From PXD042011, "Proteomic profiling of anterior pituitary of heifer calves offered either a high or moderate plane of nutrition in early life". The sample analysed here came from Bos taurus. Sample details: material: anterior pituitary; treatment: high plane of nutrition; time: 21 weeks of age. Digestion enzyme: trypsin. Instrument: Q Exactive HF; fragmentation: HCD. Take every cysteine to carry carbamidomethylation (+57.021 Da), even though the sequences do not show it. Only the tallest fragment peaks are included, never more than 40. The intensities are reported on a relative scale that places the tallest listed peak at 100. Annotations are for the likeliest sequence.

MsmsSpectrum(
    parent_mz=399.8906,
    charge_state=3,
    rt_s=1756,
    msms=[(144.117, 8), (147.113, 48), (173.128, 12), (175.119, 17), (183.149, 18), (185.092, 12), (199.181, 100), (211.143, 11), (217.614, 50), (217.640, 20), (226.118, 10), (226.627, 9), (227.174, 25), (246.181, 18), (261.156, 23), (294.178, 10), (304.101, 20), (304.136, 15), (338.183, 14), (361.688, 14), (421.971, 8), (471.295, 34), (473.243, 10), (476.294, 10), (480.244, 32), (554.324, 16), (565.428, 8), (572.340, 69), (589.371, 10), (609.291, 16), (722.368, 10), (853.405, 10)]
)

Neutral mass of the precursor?
Multiplying (m/z − 1.00728) by 3 gives a neutral mass of 1196.650 Da.

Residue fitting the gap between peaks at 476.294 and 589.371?
With a residue mass of 113.084, leucine or isoleucine (L/I) matches the gap of 113.077.

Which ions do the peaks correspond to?
y1 147.113
y2 246.181
y3²⁺ 173.128
y4 476.294
y5 589.371
b3 480.244
b4 609.291
b5 722.368
b5²⁺ 361.688
b6 853.405
y5-NH3 572.340
internal-ELMV 473.243

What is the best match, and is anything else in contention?
RWHELMVVK
Reliability: 0.99
Close rivals: -

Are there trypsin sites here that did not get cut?
No cut occurred after R1, so the count is 1.

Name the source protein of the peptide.
Acid ceramidase (ASAH1, Q17QB3), residues 61 to 69.

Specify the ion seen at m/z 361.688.
You are looking at b5²⁺ at m/z 361.688, which corresponds to the first 5 residues (RWHEL), charge 2+.